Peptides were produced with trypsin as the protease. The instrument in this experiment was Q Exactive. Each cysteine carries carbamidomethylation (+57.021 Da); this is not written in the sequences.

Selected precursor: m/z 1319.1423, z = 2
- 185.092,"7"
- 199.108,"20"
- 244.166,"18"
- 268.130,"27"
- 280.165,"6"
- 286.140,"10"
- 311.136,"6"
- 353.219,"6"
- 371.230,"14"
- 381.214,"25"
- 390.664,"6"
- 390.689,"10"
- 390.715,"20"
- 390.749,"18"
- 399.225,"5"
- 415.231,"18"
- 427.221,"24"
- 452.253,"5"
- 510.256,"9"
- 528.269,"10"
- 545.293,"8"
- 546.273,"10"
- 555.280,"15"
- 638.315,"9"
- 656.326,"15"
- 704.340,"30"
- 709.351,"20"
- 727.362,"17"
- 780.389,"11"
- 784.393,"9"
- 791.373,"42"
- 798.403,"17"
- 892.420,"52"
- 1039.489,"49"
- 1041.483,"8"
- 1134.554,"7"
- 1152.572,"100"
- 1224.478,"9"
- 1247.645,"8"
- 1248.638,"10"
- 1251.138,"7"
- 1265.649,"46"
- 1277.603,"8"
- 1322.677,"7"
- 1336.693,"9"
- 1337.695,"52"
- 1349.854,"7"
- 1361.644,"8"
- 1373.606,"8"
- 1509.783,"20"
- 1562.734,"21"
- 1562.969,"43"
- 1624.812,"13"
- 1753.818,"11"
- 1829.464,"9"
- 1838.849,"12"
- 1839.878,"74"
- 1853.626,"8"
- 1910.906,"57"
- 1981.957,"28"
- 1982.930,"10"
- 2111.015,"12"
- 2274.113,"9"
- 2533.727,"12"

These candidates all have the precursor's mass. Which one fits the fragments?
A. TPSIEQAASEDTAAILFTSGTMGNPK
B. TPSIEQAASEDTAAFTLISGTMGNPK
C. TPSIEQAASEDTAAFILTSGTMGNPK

(A)

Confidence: 99%
What each peak is: internal PS at 185.092; b2 at 199.108; y2 at 244.166; b3-H2O at 268.130; b3 at 286.140; a4 at 371.230; b4-H2O at 381.214; b4 at 399.225; y4 at 415.231; internal PSIE at 427.221; b5-H2O at 510.256; b5 at 528.269; y5 at 546.273; internal PSIEQ at 555.280; b6-H2O at 638.315; b6 at 656.326; y7 at 704.340; b7-H2O at 709.351; b7 at 727.362; b8-H2O at 780.389; y8 at 791.373; b8 at 798.403; y9 at 892.420; y10 at 1039.489; y11-H2O at 1134.554; y11 at 1152.572; y12-H2O at 1247.645; y12-NH3 at 1248.638; y12 at 1265.649; y13 at 1336.693; y18 at 1839.878; y19 at 1910.906; y20 at 1981.957